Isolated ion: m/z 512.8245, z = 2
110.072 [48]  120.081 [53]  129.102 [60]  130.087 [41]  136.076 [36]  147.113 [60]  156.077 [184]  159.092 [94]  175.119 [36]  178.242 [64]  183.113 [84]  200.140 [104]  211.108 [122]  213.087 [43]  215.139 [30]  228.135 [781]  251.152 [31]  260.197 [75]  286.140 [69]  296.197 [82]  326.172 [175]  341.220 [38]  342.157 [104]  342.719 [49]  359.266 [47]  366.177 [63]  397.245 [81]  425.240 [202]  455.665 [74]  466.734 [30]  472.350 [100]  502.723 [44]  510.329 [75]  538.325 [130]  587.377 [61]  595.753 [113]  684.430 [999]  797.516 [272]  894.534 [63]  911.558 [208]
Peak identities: {"147.113": "y1", "260.197": "y2", "359.266": "y3", "472.350": "y4", "587.377": "y5", "684.430": "y6", "342.719": "y6^2", "797.516": "y7", "911.558": "y8", "228.135": "b2", "341.220": "b3", "129.102": "y1-H2O", "130.087": "y1-NH3", "894.534": "y8-NH3", "211.108": "b2-NH3", "200.140": "a2", "213.087": "internal PD", "326.172": "internal IPD", "425.240": "internal PDLV", "538.325": "internal PDLVL"}
Top hit: INIPDLVLK
Confidence: almost certain, 99%
PTMs: none | Molecular formula: C48H85N11O13 | Monoisotopic mass: 1023.6328 Da | Precursor mass error: +1.6 ppm | Share of listed intensity explained: 72% | Cleavages seen: 8 of 8 | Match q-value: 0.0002 | Precursor neutral mass: 1023.634 Da

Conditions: The sample originates from Moorella thermoacetica ATCC 39073. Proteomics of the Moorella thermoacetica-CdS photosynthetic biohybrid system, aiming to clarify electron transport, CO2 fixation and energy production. Sample conditions: strain: ATCC 39073. Enzyme used for proteolysis: trypsin. Mass spectrometer: Orbitrap Fusion Lumos. Fragmentation method: HCD.